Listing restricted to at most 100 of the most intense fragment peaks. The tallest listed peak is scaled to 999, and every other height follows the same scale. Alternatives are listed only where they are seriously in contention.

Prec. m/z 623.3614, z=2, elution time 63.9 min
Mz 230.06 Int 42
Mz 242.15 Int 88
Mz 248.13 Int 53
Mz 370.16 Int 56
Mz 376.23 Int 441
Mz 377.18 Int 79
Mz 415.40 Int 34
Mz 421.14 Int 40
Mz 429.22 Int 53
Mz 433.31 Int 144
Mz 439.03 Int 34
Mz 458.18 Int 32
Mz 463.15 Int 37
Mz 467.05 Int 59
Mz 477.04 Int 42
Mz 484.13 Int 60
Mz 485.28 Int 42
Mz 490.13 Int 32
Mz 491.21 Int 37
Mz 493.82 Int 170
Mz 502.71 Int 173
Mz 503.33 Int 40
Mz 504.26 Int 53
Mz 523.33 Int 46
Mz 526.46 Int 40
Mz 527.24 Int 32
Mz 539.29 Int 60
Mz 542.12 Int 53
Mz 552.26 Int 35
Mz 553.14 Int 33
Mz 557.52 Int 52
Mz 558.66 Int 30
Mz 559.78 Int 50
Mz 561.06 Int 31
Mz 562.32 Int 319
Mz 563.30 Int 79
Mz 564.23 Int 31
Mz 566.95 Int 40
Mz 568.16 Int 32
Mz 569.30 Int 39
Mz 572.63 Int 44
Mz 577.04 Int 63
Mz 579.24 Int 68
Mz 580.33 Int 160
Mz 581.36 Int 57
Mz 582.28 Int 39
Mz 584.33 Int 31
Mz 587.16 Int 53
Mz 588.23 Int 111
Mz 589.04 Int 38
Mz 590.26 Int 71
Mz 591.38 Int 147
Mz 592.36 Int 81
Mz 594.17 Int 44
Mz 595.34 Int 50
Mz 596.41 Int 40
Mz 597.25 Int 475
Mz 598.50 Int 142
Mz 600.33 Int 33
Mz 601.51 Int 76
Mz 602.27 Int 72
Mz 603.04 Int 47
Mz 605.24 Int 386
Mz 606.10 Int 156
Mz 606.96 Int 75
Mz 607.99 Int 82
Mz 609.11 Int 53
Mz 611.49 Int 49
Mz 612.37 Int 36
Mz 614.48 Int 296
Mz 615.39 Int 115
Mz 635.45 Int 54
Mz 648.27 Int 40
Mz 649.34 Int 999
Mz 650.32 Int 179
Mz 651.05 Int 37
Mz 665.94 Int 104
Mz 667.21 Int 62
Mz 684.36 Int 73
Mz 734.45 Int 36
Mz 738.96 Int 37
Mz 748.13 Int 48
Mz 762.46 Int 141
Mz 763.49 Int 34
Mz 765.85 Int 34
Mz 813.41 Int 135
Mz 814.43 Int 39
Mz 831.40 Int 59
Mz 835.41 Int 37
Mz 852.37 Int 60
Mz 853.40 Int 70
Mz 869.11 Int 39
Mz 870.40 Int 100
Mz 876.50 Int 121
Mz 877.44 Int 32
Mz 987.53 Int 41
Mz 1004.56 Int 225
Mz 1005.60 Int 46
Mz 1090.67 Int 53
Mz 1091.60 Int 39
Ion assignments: 376.23 y1; 562.32 y2; 649.34 y3; 762.46 y4; 876.50 y5; 1004.56 y6; 502.71 y6++; 242.15 b2; 370.16 b3; 484.13 b4; 597.25 b5; 684.36 b6; 870.40 b7; 987.53 y6-NH3; 493.82 y6-H2O++; 580.33 b5-NH3; 852.37 b7-H2O; 853.40 b7-NH3; 614.48 parent-H2O++; 377.18 y1 M+1; 563.30 y2 M+1; 581.36 b5-NH3 M+1; 650.32 y3 M+1; 763.49 y4 M+1; 877.44 y5 M+1; 1005.60 y6 M+1
First choice: LQQNISWK[+229.1629]
Confidence: 99%
Precursor mass error: +0.2 ppm
Intensity explained: 51%
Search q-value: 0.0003
Species: Homo sapiens
Measured neutral mass: 1244.708 Da
Stretches of unproven order: L1-Q2

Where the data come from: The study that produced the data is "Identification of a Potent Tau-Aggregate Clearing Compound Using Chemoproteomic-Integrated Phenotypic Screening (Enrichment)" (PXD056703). This sample is of Homo sapiens origin. The sample: strain: SH-SY5Y; material: cell lysate; extract: streptavidin enrichment of probe-labelled proteins. Peptides were produced with trypsin as the protease. How were the spectra acquired? On Orbitrap Fusion Lumos, using CID. MS2 resolution: low (0.5 m/z tolerance).